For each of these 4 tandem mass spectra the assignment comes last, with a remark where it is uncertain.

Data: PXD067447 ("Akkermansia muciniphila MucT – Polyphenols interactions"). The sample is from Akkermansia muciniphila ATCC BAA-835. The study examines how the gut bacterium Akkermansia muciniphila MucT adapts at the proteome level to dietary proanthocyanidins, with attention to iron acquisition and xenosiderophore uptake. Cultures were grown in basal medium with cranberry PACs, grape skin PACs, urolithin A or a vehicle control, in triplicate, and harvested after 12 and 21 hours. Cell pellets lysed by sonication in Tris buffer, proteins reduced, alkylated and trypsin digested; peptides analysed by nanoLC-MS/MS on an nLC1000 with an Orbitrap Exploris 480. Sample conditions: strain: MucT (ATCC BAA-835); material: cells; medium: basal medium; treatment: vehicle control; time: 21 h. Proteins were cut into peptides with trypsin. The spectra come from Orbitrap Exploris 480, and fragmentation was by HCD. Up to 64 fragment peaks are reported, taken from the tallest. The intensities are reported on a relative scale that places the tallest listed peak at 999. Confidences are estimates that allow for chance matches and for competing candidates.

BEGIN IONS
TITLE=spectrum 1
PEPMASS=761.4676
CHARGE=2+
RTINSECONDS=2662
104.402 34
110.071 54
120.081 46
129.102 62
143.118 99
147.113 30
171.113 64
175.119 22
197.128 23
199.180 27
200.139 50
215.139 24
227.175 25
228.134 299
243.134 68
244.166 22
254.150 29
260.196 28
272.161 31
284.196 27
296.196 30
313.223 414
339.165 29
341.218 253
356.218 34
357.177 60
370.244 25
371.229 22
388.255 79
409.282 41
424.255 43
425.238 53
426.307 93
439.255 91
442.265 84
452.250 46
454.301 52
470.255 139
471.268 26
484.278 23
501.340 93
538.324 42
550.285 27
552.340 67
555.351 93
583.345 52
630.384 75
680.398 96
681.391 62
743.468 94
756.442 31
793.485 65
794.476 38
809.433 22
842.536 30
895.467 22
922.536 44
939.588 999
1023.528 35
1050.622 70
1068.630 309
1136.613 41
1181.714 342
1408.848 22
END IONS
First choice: LGGILEPVLEIQLK
Probability: 50%
Competing matches: LGGILEPVLEIQIK [50%]
The I/L forms fit the peaks equally well.
Peak identities, assuming the first: 129.10 [y1-H2O] | 143.12 [a2] | 147.11 [y1] | 171.11 [b2] | 197.13 [internal PV] | 199.18 [internal IL-CO] | 200.14 [a3] | 215.14 [internal LE-CO] | 227.18 [internal IL] | 228.13 [b3] | 243.13 [internal LE] | 260.20 [y2] | 284.20 [internal GIL] | 313.22 [a4] | 341.22 [b4] | 356.22 [internal ILE] | 370.24 [y3-H2O] | 371.23 [y3-NH3] | 388.26 [y3] | 426.31 [a5] | 439.26 [internal LEPV] | 454.30 [b5] | 484.28 [internal LEIQ] | 501.34 [y4] | 552.34 [internal PVLEI] | 555.35 [a6] | 583.35 [b6] | 630.38 [y5] | 680.40 [b7] | 743.47 [y6] | 842.54 [y7] | 939.59 [y8] | 1050.62 [y9-H2O] | 1068.63 [y9] | 1181.71 [y10] | 1408.85 [y13]

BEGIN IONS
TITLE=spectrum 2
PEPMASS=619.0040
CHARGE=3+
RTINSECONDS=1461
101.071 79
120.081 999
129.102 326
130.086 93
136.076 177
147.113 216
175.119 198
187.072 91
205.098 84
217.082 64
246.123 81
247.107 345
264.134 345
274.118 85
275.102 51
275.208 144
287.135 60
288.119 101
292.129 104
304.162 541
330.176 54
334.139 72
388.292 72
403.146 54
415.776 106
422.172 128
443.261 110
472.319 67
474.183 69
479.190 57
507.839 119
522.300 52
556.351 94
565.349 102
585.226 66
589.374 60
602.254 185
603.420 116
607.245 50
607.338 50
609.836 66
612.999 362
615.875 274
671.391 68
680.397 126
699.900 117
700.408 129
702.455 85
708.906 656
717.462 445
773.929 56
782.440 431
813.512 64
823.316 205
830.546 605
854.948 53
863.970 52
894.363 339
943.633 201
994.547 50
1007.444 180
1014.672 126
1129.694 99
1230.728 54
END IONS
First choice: QYFGETDAIINSKIKK
Probability: 99%
Peak identities: 101.07 [a1] | 120.08 [immonium F] | 129.10 [y1-H2O] | 130.09 [y1-NH3] | 136.08 [immonium Y] | 147.11 [y1] | 187.07 [internal GE] | 205.10 [internal FG] | 217.08 [internal TD] | 264.13 [a2] | 274.12 [b2-H2O] | 275.10 [b2-NH3] | 275.21 [y2] | 288.12 [internal GET] | 292.13 [b2] | 330.18 [internal NSK] | 334.14 [internal FGE] | 388.29 [y3] | 403.15 [internal GETD] | 415.78 [y7++] | 422.17 [b3-NH3] | 443.26 [internal INSK] | 472.32 [y8++] | 479.19 [b4-NH3] | 507.84 [y9++] | 556.35 [y10-H2O++] | 565.35 [y10++] | 603.42 [y5] | 607.25 [b5-H2O] | 613.00 [parent-H2O+++] | 615.88 [y11++] | 671.39 [y12-H2O++] | 680.40 [y12++] | 699.90 [y13-H2O++] | 700.41 [y13-H2O++ M+1] | 708.91 [y13++] | 717.46 [y6] | 773.93 [y14-NH3++] | 782.44 [y14++] | 813.51 [y7-NH3] | 830.55 [y7] | 854.95 [b15++] | 863.97 [y15++] | 894.36 [b8-H2O] | 943.63 [y8] | 1007.44 [b9-H2O] | 1014.67 [y9] | 1129.69 [y10]

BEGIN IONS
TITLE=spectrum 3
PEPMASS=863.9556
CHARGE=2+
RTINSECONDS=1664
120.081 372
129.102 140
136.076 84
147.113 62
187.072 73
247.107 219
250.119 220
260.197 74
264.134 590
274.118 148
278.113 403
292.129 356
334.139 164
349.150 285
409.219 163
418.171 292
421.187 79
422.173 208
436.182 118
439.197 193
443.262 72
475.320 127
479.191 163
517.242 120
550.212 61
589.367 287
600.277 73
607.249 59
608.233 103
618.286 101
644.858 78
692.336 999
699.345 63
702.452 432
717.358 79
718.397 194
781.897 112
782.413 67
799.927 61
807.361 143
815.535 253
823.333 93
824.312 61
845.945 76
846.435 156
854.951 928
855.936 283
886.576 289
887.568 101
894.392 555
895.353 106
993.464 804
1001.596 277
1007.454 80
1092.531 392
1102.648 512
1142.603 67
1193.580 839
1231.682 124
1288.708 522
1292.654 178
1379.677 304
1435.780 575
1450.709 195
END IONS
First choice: QYFGETDAIINSKIK
Probability: 99%
Peak identities: 120.08 [immonium F] | 129.10 [y1-H2O] | 136.08 [immonium Y] | 147.11 [y1] | 187.07 [internal GE] | 260.20 [y2] | 264.13 [a2] | 274.12 [b2-H2O] | 292.13 [b2] | 334.14 [internal FGE] | 421.19 [b3-H2O] | 422.17 [b3-NH3] | 439.20 [b3] | 443.26 [internal INSK] | 475.32 [y4] | 479.19 [b4-NH3] | 589.37 [y5] | 607.25 [b5-H2O] | 608.23 [b5-NH3] | 644.86 [y12++] | 702.45 [y6] | 718.40 [y13++] | 781.90 [b14-H2O++] | 799.93 [y14++] | 815.54 [y7] | 823.33 [b7-H2O] | 824.31 [b7-NH3] | 854.95 [parent-H2O++] | 886.58 [y8] | 895.35 [b8-NH3] | 1001.60 [y9] | 1007.45 [b9-H2O] | 1102.65 [y10] | 1231.68 [y11] | 1288.71 [y12] | 1435.78 [y13]
Probably mixed in: NYASVTVVSDPADYAR (2+, m/z 864.41): 278.11 [b2] | 349.15 [b3] | 409.22 [y3] | 436.18 [b4] | 692.34 [y6] | 807.36 [y7] | 894.39 [y8] | 993.46 [y9] | 1092.53 [y10] | 1193.58 [y11] | 1292.65 [y12] | 1379.68 [y13] | 1450.71 [y14]

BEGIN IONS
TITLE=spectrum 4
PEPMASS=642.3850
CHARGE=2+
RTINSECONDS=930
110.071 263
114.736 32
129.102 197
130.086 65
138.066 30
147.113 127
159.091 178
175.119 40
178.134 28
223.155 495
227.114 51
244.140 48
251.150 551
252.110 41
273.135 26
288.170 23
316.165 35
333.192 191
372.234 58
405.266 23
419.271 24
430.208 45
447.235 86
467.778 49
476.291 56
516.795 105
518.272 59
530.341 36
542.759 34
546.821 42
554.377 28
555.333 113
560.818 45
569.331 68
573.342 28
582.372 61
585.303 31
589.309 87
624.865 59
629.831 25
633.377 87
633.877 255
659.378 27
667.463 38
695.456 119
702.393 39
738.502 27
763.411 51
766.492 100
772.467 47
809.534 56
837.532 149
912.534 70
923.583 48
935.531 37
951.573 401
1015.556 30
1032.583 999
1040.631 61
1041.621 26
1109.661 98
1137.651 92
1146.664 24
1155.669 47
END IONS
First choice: SRKPIIAANWK
Probability: 99%
Peak identities: 129.10 [y1-H2O] | 130.09 [y1-NH3] | 147.11 [y1] | 159.09 [immonium W] | 227.11 [b2-NH3] | 244.14 [b2] | 316.17 [y2-NH3] | 333.19 [y2] | 372.23 [b3] | 419.27 [b8++] | 430.21 [y3-NH3] | 447.24 [y3] | 467.78 [b9-NH3++] | 476.29 [b9++] | 518.27 [y4] | 554.38 [a5] | 560.82 [b10-NH3++] | 569.33 [b10++] | 582.37 [b5] | 589.31 [y5] | 633.38 [parent-H2O++] | 667.46 [a6] | 695.46 [b6] | 702.39 [y6] | 738.50 [a7] | 766.49 [b7] | 809.53 [a8] | 837.53 [b8] | 912.53 [y8] | 923.58 [a9] | 951.57 [b9] | 1040.63 [y9] | 1109.66 [a10] | 1137.65 [b10]